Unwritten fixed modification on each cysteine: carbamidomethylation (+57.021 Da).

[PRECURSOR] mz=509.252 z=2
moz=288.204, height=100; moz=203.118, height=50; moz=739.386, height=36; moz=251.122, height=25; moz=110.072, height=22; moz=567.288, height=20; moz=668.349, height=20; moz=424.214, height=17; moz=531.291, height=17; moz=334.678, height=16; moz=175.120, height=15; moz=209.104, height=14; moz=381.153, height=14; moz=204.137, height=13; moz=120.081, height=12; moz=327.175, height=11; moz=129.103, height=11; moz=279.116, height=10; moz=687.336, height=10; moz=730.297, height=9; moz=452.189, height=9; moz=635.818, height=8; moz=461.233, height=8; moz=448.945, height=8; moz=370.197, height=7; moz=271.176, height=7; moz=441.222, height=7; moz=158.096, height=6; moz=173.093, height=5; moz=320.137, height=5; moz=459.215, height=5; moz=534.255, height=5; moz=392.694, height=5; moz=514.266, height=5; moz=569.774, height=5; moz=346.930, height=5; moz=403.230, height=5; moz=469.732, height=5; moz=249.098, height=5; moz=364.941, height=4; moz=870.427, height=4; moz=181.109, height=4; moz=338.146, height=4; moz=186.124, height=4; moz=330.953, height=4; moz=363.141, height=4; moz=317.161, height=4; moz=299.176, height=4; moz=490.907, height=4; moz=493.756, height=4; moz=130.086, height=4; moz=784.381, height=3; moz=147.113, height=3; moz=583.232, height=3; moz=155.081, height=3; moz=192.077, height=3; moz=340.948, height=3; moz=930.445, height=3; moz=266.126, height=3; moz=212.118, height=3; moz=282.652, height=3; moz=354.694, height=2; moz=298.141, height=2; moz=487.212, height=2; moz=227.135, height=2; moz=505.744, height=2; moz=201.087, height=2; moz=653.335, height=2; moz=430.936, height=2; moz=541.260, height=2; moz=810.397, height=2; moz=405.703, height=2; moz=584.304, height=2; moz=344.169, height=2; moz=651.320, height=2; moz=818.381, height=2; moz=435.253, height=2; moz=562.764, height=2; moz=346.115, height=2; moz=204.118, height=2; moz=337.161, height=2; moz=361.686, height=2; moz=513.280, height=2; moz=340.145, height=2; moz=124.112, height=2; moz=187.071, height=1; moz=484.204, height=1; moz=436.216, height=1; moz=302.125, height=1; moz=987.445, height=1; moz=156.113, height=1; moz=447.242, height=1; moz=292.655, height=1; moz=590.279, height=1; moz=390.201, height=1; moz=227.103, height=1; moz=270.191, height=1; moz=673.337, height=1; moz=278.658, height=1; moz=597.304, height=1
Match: FMAHQDLR
Estimated confidence: almost certain
Chemical formula: C44H68N14O12S
Matched intensity: 53%
Protein match: Histone-lysine N-methyltransferase EHMT1 (EHMT1, Q9H9B1)
Residues: 1213-1220
Taxon: Homo sapiens
Stretches of unproven order: none
Fragment ions:
110.072: imm. H
120.081: imm. F
175.120: y1
181.109: internal AH-CO
209.104: internal AH
251.122: a2
266.126: internal HQ
270.191: y2-H2O
271.176: y2-NH3
279.116: b2
288.204: y2
334.678: y5^2+
337.161: internal AHQ
340.145: internal MAH
361.686: y6-NH3^2+
370.197: y6^2+
381.153: internal HQD
403.230: y3
452.189: internal AHQD
459.215: a4
487.212: b4
513.280: y4-H2O
514.266: y4-NH3
531.291: y4
651.320: y5-NH3
668.349: y5
730.297: b6
739.386: y6
870.427: y7

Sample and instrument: The biological source of the sample is Homo sapiens. MS/MS fragmentation: HCD.